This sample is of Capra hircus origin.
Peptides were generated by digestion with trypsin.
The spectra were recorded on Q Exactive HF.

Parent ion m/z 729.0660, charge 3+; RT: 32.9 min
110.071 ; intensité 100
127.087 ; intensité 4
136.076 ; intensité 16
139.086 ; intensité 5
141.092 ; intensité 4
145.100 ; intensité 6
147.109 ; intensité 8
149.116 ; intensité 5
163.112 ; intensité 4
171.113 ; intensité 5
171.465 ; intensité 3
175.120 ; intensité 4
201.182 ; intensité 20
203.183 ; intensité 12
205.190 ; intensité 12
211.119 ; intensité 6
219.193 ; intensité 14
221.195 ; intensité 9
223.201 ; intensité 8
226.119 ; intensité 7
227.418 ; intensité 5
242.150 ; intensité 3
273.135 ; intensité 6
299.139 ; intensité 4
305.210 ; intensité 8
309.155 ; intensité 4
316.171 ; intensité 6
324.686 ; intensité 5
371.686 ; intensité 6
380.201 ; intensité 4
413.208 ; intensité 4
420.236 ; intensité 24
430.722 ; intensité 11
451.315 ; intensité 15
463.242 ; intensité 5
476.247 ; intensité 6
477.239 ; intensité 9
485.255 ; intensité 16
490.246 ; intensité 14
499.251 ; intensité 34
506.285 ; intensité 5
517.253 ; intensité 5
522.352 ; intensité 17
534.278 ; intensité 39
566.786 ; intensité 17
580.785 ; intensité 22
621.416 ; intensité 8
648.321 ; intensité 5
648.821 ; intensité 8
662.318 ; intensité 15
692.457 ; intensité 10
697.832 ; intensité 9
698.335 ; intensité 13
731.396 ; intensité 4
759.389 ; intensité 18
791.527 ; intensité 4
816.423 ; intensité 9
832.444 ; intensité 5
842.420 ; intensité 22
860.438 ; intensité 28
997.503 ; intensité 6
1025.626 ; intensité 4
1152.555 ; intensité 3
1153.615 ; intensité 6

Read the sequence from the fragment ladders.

The precursor appears at m/z 729.0660 with charge 3+; its neutral mass is 2184.176 Da.

The y-ion series, read from the C-terminus, with a start of 19.018 (water plus a proton):
y1 451.315: +432.297 = K(+304.21)
y2 522.352: +71.037 = A
y3 621.416: +99.064 = V
y4 692.457: +71.041 = A
y5 791.527: +99.070 = V
y7 1025.626: +234.099 = tentatively A + Y, or F + S, or H + P, order unknown
Remainder from the last y ion to MH+: 1159.56 = residues left unassigned

b ladder from the N-terminus, baseline proton = 1.007:
b1 420.236: +419.229 = D with the terminal +304.21
b2 534.278: +114.042 = N
b4 759.389: +225.111 = tentatively P + Q, order unknown
b5 860.438: +101.049 = T
b6 997.503: +137.065 = H

b 997.503 plus y 1025.626 differs from the neutral mass plus two protons by 163.06 = Y

That gives [iTRAQ8plex]-DN[225.111]THY[234.099]VAVAK[iTRAQ8plex]; these steps do not settle the rest.

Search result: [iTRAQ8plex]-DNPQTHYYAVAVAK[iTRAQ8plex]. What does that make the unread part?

225.111: PQ, 225.111 by calculation
234.099: YA, 234.100 by calculation
Calculated mass 2184.179 Da; observed 2184.176 Da.

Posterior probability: 99%
Fragment matches:
ion	m/z
H immonium	110.071
b2	534.278
b6^2	499.251
b5	860.438
b1	420.236
b5-H2O	842.420
b7^2	580.785
b4	759.389
y2	522.352
Y immonium	136.076
y1	451.315
b8^2	662.318
b6-H2O^2	490.246
b9^2 iso1	698.335
y4	692.457
b9^2	697.832
tag ion	305.210
y3	621.416
internal PQ	226.119
b6	997.503
b2-NH3	517.253
a5	832.444
internal AV	171.113
a2	506.285
a4	731.396
y7	1025.626
y5	791.527
internal AVA	242.150